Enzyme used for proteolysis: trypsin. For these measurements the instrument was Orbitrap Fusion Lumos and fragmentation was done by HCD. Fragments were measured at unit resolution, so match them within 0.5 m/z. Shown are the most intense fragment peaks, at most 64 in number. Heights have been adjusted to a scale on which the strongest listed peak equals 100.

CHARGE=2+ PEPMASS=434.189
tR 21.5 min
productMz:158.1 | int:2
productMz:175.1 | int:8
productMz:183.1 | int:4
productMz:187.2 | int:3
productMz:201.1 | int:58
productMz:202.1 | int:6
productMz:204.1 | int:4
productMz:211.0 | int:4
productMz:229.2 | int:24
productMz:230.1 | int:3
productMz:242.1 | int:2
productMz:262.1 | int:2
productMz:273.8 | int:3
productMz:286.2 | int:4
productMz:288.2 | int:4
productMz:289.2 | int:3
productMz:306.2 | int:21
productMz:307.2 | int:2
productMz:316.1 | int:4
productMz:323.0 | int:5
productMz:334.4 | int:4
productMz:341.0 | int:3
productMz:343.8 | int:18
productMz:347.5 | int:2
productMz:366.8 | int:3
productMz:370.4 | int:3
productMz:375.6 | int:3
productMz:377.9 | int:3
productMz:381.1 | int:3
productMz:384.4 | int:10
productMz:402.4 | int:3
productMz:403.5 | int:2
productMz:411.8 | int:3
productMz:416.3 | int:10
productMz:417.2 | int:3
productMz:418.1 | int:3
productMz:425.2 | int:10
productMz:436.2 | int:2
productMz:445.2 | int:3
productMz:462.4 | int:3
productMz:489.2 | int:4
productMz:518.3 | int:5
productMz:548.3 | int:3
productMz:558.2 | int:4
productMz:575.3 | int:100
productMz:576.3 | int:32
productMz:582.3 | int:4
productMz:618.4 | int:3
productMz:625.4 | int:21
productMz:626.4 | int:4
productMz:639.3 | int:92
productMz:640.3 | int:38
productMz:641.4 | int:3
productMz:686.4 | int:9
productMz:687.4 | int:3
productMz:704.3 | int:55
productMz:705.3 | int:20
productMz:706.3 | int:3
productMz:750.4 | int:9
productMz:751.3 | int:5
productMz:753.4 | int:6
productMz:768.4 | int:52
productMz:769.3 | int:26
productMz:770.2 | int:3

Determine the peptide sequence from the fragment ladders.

The 2+ precursor ion, m/z 434.189, has neutral mass 866.363 Da.

We read the y series from the C-terminus, starting from water plus a proton (19.018):
y1 175.1: +156.1 = R
y2 306.2: +131.1 = M
y4 582.3: +276.1 = a gap (could be E + F, or E + M(+15.99), or L/I + Y, in either order)
y5 639.3: +57.0 = G
y6 768.4: +129.1 = E
From the final y ion to the whole peptide (MH+): 99.0 = V

b series (read from the N-terminus; start 1.007, a proton):
b2 229.2: +228.2 = a gap (could be D + L/I, or E + V, or M + P, or N + N, in either order)
b3 286.2: +57.0 = G

Reading, N- to C-terminus: VEG{276.1}MR (unresolved stretches are given as masses).

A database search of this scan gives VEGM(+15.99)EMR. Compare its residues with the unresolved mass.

276.1 Da is M(+15.99)E, whose residues add up to 276.078.
Calculated mass 866.363 Da; observed 866.363 Da.

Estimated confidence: almost certain
Annotated peaks: 175.1 y1 +R | 306.2 y2 +M | 582.3 y4 +M(+15.99)E | 639.3 y5 +G | 768.4 y6 +E | 229.2 b2 +VE | 286.2 b3 +G | 288.2 y2-H2O | 750.4 y6-H2O | 201.1 a2 | 425.2 precursor-H2O++ | 640.3 y5 iso1 | 769.3 y6 iso1